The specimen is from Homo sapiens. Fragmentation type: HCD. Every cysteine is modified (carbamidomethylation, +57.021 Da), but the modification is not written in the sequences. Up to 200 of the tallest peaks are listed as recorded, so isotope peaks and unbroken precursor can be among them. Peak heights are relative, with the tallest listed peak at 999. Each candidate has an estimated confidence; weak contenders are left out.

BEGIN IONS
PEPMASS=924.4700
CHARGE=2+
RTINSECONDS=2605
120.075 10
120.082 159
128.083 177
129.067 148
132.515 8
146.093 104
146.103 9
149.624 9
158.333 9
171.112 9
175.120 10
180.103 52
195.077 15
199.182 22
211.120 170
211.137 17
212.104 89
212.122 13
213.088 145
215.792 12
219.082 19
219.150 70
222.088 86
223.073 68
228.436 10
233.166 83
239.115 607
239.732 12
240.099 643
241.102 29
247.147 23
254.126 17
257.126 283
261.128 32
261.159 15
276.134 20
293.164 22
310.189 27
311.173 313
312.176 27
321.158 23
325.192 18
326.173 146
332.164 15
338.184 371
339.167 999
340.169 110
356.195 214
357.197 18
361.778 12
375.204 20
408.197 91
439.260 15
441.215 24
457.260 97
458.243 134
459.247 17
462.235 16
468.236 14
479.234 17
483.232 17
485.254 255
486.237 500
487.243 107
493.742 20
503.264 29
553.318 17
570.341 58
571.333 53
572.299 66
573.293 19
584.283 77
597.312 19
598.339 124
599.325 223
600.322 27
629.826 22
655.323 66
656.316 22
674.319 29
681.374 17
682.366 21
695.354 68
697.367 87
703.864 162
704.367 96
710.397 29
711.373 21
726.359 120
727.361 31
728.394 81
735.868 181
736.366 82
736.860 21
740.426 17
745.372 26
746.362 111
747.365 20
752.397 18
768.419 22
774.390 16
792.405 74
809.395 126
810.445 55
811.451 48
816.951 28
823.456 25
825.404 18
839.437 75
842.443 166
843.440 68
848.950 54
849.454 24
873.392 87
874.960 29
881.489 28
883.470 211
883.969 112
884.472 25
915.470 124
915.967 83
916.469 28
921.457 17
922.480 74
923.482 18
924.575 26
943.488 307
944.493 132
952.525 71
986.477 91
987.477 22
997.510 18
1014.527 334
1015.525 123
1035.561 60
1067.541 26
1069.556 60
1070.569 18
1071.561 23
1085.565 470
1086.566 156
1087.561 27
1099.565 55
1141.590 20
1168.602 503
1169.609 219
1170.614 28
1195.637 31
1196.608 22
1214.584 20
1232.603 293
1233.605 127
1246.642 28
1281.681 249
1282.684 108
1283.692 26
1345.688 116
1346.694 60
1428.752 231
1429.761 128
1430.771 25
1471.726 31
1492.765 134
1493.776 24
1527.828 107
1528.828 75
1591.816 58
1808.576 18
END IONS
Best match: QQVFIM(+15.99)AATNRPDIID
Probability: 99%
Not ruled out: n/a
Monoisotopic mass: 1846.9247 Da
Error: +0.4 ppm
Explained intensity: 70%
Cleavages seen: 10 of 15
Protein match: Nuclear valosin-containing protein-like (NVL, O15381)
Location: 716-731
Taxon: Homo sapiens
Order not fixed by the main ion series: P12-D16
Identified fragments: y5 (572.299); y6 (728.394); y7 (842.443); y8 (943.488); y9 (1014.527); y10 (1085.565); y11 (1232.603); y12 (1345.688); y13 (1492.765); y14 (1591.816); b2 (257.126); b3 (356.195); b4 (503.264); y6-NH3 (711.373); y9-NH3 (997.510); y11-CH4SO (1168.602); y11-H2O (1214.584); y12-CH4SO (1281.681); y13-CH4SO (1428.752); y14-CH4SO (1527.828); b2-H2O (239.115); b2-NH3 (240.099); b3-H2O (338.184); b3-NH3 (339.167); b4-H2O (485.254); b4-NH3 (486.237); b5-H2O (598.339); b5-NH3 (599.325); b6-H2O (745.372); b6-NH3 (746.362); b11-H2O++ (629.826); b13-H2O++ (735.868); b14-H2O++ (792.405); b15-H2O++ (848.950); parent-H2O++ (915.470); int(PD) (213.088); int(M(+15.99)A) (219.082); int(VF-CO) (219.150); int(FI-CO) (233.166); int(VF) (247.147); int(IM(+15.99)) (261.128); int(FI) (261.159); int(PDI) (326.173); int(IM(+15.99)A) (332.164); int(QVF) (375.204); int(FIM(+15.99)) (408.197); int(PDII) (439.260); int(FIM(+15.99)A) (479.234); int(NRPD) (483.232); imm F (120.082); b2-NH3 M+1 (241.102); b3-NH3 M+1 (340.169); b3 M+1 (357.197); b4-NH3 M+1 (487.243); b13-H2O++ M+1 (736.366); b6-NH3 M+1 (747.365); y7 M+1 (843.440); b15-H2O++ M+1 (849.454); parent-H2O++ M+1 (915.967); parent-H2O++ M+2 (916.469); y8 M+1 (944.493); y9 M+1 (1015.525); y10 M+1 (1086.566); y10 M+2 (1087.561); y11-CH4SO M+1 (1169.609); y11-CH4SO M+2 (1170.614); y11 M+1 (1233.605); y12-CH4SO M+1 (1282.684); y12-CH4SO M+2 (1283.692); y12 M+1 (1346.694); y13-CH4SO M+1 (1429.761); y13-CH4SO M+2 (1430.771); y13 M+1 (1493.776); y14-CH4SO M+1 (1528.828)